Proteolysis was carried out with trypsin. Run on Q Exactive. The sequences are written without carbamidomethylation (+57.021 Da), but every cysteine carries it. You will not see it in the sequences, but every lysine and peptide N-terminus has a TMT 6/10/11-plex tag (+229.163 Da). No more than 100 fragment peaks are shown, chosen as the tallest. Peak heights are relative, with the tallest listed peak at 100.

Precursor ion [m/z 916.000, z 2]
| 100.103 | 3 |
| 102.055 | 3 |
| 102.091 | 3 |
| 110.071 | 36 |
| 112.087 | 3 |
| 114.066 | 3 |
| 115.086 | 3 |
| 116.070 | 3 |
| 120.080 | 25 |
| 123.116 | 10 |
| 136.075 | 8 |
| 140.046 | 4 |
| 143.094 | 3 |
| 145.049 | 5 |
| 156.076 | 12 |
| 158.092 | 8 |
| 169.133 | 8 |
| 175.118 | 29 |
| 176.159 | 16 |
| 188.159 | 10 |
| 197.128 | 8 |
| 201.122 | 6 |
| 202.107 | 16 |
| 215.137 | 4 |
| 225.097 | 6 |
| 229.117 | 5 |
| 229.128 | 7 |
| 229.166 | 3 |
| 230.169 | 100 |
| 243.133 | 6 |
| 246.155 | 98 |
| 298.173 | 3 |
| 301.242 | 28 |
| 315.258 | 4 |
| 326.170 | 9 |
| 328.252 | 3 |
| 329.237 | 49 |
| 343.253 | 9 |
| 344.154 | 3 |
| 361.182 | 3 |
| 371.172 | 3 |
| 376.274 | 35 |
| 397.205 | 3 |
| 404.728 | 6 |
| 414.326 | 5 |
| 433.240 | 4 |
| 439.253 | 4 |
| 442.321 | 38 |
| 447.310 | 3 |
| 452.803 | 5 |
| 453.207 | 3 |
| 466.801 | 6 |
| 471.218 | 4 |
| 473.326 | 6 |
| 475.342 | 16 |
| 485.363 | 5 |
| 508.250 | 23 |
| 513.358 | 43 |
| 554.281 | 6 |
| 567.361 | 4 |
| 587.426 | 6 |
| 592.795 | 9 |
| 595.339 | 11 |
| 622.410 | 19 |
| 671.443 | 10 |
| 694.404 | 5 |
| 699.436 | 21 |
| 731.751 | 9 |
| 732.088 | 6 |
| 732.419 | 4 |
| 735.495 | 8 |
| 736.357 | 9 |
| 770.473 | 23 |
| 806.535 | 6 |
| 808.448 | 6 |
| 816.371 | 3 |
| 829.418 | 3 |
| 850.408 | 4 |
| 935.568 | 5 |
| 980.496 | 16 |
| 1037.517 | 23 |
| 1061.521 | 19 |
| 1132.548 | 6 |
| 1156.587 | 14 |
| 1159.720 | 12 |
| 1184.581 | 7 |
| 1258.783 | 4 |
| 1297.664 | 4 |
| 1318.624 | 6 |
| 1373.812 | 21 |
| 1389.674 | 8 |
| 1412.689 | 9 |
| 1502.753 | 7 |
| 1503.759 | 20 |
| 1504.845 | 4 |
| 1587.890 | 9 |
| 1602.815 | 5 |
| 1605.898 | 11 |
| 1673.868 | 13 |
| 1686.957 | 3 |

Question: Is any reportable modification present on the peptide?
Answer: No, nothing to report.

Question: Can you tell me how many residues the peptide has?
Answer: Residue count: 14.

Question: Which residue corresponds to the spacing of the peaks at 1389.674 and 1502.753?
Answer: Measured gap 113.079 versus residue mass 113.084: a match to leucine or isoleucine (L/I).

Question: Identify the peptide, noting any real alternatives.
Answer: VLAWAPVELDFDAR
Probability correct: 0.99

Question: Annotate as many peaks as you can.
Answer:
mz,ion
102.055,imm. E
112.087,imm. R-NH3
120.080,imm. F
158.092,y1-NH3
175.118,y1
229.128,y2-NH3
230.169,intact tag
246.155,y2
301.242,a1
326.170,int. PVE
329.237,b1
344.154,y3-NH3
361.182,y3
397.205,int. APVE
414.326,a2
439.253,int. PVEL
442.321,b2
485.363,a3
508.250,y4
513.358,b3
554.281,int. PVELD
671.443,a4
699.436,b4
736.357,y6
770.473,b5
1061.521,y9
1132.548,y10
1389.674,y12
1502.753,y13